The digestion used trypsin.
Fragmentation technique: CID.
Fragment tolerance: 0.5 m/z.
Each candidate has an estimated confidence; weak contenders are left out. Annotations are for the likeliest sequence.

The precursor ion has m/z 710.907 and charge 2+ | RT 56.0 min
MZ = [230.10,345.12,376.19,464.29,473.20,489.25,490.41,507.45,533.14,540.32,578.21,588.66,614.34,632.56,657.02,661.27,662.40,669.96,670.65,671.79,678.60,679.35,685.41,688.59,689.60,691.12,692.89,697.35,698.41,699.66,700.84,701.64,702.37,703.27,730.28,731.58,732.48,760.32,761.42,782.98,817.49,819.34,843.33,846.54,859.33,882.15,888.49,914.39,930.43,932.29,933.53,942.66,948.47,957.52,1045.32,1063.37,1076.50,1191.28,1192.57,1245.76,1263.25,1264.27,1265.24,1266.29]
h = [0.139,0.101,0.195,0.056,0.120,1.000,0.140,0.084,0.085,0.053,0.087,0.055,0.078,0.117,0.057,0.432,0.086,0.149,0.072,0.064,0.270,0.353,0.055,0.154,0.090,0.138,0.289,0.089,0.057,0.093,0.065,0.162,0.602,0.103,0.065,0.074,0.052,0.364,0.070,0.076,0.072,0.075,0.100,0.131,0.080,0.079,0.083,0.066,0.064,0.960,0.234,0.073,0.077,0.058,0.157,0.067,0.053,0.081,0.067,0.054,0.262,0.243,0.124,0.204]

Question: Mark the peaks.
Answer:
| m/z | ion |
|---|---|
| 376.19 | y1 |
| 489.25 | y2 |
| 661.27 | y4 |
| 760.32 | y5 |
| 888.49 | y6 |
| 1076.50 | y8 |
| 345.12 | b1 |
| 533.14 | b3 |
| 817.49 | b6 |
| 932.29 | b7 |
| 1045.32 | b8 |
| 914.39 | b7-H2O |
| 701.64 | precursor-H2O++ |
| 490.41 | y2 isotope |
| 662.40 | y4 isotope |
| 761.42 | y5 isotope |

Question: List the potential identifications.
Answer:
#1 [TMT6plex]-DSTQVGDLK[TMT6plex] (99%)

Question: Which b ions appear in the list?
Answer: b1, b3, b6, b7 and b8.